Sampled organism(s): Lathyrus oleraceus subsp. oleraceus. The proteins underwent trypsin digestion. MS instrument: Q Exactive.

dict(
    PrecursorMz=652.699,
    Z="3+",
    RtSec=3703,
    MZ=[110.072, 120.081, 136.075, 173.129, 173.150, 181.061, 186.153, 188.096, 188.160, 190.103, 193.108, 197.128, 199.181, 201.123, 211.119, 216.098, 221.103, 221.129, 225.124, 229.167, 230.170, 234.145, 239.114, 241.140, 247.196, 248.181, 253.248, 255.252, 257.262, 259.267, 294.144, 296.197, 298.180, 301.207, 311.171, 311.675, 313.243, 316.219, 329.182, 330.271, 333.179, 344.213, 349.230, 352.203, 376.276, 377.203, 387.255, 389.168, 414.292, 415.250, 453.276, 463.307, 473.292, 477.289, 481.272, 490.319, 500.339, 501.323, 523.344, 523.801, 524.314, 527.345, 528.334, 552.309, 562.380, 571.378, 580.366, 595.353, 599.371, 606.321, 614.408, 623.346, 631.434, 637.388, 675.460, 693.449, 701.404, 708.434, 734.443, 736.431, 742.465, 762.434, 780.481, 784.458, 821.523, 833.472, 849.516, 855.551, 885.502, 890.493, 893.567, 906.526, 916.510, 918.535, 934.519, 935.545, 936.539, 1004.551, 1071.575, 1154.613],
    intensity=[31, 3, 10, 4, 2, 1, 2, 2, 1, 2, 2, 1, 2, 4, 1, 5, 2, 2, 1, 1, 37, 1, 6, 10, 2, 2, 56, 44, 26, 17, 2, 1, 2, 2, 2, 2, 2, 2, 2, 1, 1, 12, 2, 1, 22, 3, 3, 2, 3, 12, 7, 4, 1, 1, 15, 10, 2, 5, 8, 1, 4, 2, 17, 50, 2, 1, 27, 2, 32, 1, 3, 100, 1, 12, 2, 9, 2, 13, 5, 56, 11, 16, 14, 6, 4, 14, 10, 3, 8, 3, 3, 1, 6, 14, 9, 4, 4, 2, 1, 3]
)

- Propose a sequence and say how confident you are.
  [TMT6plex]-NALAYATHTFFNK[TMT6plex] [99%]

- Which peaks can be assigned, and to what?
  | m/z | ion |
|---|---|
| 230.170 | cleaved tag |
| 599.371 | b4 |
| 110.072 | immonium H |
| 376.276 | y1 |
| 528.334 | b3 |
| 762.434 | b5 |
| 833.472 | b6 |
| 344.213 | b1 |
| 637.388 | y3 |
| 415.250 | b2 |
| 136.075 | immonium Y |
| 490.319 | y2 |
| 934.519 | b7 |
| 885.502 | y5 |
| 784.458 | y4 |
| 916.510 | b7-H2O |
| 734.443 | a5 |
| 1154.613 | b9-H2O |
| 120.081 | immonium F |
| 387.255 | a2 |
| 316.219 | a1 |
| 500.339 | a3 |
| 1004.551 | y6-H2O |
| 906.526 | a7 |
| 473.292 | y2-NH3 |
| 1071.575 | b8 |
| 571.378 | a4 |
Apparently also in the isolation window: [TMT6plex]-NHAALISQLSLGFK[TMT6plex] (3+), giving b2 481.272, y2 523.344, b3 552.309, y3 580.366, b4 623.346, y4 693.449, b5 736.431, y5 780.481, b6 849.516, y6 893.567